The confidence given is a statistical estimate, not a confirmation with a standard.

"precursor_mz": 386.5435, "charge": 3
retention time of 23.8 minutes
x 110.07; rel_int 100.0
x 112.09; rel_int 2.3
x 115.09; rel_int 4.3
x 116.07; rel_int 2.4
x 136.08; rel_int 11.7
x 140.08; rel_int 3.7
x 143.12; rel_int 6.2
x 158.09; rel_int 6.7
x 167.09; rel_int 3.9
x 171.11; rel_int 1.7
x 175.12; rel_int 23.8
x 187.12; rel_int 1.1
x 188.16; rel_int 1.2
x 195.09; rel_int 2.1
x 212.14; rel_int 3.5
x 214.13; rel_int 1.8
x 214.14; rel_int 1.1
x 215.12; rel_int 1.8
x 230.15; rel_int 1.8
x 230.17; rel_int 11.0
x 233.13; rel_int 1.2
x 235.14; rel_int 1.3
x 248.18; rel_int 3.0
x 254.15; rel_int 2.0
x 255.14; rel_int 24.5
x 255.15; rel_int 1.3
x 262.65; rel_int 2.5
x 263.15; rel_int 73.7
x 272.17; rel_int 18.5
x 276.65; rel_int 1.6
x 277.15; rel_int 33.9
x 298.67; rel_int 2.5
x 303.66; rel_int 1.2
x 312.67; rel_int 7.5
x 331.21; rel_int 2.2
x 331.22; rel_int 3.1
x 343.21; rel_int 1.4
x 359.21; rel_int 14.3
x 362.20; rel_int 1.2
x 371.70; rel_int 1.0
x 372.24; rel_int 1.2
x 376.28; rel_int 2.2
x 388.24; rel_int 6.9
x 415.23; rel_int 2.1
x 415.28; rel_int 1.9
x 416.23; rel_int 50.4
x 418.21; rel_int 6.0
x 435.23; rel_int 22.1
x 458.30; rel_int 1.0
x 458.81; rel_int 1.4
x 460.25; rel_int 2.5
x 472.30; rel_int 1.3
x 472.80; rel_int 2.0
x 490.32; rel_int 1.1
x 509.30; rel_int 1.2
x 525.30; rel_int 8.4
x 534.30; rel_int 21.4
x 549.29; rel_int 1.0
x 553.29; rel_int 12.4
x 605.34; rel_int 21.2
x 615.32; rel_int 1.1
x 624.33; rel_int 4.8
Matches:
* [+229.1629]-GQHLGSSSR: 0.55
* [+229.1629]-EGPGAGDGLR: 0.05
More than one peptide fits the precursor and some of the fragments.
Fragment annotation, assuming the first: 175.12 (y1); 303.66 (y6++); 276.65 (b3++); 158.09 (y1-NH3); 418.21 (y4-H2O); 534.30 (b3-H2O); 110.07 (imm(H)); 112.09 (imm(R-NH3)); 230.17 (tag ion)

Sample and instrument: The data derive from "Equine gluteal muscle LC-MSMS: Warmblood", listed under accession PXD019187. Sample origin: Equus caballus. The sample: strain: Warmblood; material: gluteus medius muscle; mixed groups: myofibrillar myopathy and control horses in one TMT10 set; extract: RIPA buffer protein extract, tryptic peptides. For digestion, trypsin was used. Source instrument: Q Exactive HF.